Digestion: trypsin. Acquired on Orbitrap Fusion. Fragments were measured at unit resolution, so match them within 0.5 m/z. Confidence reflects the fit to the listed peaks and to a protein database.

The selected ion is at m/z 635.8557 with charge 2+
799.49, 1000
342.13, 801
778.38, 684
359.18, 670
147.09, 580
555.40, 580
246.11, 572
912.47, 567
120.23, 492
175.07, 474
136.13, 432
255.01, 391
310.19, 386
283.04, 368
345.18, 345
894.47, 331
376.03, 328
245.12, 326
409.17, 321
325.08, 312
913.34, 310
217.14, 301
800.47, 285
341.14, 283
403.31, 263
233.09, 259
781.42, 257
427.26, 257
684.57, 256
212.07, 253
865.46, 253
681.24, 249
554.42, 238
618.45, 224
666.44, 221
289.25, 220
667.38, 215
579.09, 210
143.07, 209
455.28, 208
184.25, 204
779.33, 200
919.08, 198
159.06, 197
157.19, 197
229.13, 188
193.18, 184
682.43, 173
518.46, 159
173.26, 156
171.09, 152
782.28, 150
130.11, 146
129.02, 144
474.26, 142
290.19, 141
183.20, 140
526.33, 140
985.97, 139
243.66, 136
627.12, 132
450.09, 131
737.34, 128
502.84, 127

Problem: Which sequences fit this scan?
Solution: NPFIDEPIVVK
Confidence: very strong, 99%

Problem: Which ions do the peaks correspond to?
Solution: 799.49 [y7], 342.13 [b3-NH3], 359.18 [b3], 147.09 [y1], 555.40 [y5], 246.11 [y2], 912.47 [y8], 120.23 [imm F], 345.18 [y3], 913.34 [y8 M+1], 800.47 [y7 M+1], 341.14 [b3-H2O], 781.42 [y7-H2O], 684.57 [y6], 212.07 [b2], 666.44 [y6-H2O], 579.09 [y10 2+], 455.28 [b4-NH3], 184.25 [a2], 229.13 [y2-NH3], 782.28 [y7-H2O M+1], 130.11 [y1-NH3], 129.02 [y1-H2O], 627.12 [prec-H2O 2+]

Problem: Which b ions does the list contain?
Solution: b2 and b3.